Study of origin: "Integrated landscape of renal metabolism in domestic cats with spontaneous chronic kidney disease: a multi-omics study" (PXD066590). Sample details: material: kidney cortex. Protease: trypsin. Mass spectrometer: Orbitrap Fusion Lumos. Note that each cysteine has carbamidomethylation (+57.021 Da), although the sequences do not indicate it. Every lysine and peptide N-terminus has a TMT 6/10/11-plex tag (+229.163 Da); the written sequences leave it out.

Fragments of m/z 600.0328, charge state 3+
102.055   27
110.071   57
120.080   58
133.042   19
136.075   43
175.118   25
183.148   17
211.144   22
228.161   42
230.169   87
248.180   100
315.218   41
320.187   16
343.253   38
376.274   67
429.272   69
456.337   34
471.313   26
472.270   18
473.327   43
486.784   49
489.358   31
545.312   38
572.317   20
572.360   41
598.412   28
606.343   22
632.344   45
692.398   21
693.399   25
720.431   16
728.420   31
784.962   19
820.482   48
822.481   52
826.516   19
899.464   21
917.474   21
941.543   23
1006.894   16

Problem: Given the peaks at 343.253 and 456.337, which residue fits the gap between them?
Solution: Subtraction gives 113.084, which matches the residue mass of leucine or isoleucine (L/I) (113.084).

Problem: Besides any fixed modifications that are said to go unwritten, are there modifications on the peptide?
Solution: None to report.

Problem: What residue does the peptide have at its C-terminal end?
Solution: Residue: lysine (K).

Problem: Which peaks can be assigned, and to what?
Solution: 376.274 [y1] | 473.327 [y2] | 315.218 [y3++] | 429.272 [y5++] | 486.784 [y6++] | 728.420 [y11++] | 343.253 [b1] | 456.337 [b2] | 598.412 [b4] | 826.516 [b6] | 941.543 [b7] | 230.169 [intact tag]

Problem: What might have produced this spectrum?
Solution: LLAAIDDIDRPK
Posterior probability: 99%
Also possible: none

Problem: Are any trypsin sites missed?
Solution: None were missed.

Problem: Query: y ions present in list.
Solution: y1, y2, y3, y5, y6 and y11.

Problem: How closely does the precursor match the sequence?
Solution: Error in ppm: 0.0 (calculated m/z 600.0328).

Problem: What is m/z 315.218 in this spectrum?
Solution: The identity of the m/z 315.218 peak is y3++: the last 3 residues (RPK), charge 2+.